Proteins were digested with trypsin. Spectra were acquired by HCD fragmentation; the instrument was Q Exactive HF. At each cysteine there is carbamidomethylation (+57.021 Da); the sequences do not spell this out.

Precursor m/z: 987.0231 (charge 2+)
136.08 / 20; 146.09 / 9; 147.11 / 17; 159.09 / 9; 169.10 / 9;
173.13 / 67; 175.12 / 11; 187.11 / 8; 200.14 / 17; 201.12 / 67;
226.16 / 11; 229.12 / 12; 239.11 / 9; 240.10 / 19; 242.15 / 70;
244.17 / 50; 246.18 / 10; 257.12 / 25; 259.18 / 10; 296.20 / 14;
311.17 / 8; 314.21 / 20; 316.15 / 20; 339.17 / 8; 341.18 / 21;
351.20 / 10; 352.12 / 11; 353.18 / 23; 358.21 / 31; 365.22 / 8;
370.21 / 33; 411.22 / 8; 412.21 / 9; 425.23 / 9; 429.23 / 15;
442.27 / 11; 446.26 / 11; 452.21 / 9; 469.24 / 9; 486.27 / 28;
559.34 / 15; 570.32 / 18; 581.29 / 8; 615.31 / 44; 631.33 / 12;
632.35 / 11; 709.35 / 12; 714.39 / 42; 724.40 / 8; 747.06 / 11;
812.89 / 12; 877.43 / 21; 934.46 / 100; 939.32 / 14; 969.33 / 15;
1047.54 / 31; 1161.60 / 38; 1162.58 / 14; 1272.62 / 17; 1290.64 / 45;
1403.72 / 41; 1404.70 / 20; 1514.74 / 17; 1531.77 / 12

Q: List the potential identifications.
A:
  SILQQLENLGYVEQNPK [0.99]

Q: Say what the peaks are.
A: 934.46 = y8, 242.15 = internal LQ, 201.12 = b2, 173.13 = a2, 244.17 = y2, 1290.64 = y11, 615.31 = y5, 714.39 = y6, 1403.72 = y12, 1161.60 = y10, 370.21 = internal LQQ, 358.21 = y3, 1047.54 = y9, 486.27 = y4, 257.12 = internal QQ, 341.18 = y3-NH3, 314.21 = b3, 136.08 = Y immonium, 570.32 = b5, 147.11 = y1, 1514.74 = y13-NH3, 1272.62 = y11-H2O, 296.20 = b3-H2O, 1531.77 = y13, 229.12 = internal VE, 226.16 = y2-H2O, 442.27 = b4, 469.24 = y4-NH3, 581.29 = y10^2

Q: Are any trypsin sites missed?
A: No.

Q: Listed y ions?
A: y1, y2, y3, y4, y5, y6, y8, y9, y10, y11, y12 and y13.

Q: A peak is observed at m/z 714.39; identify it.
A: It is y6 at m/z 714.39: the last 6 residues (VEQNPK), charge 1+.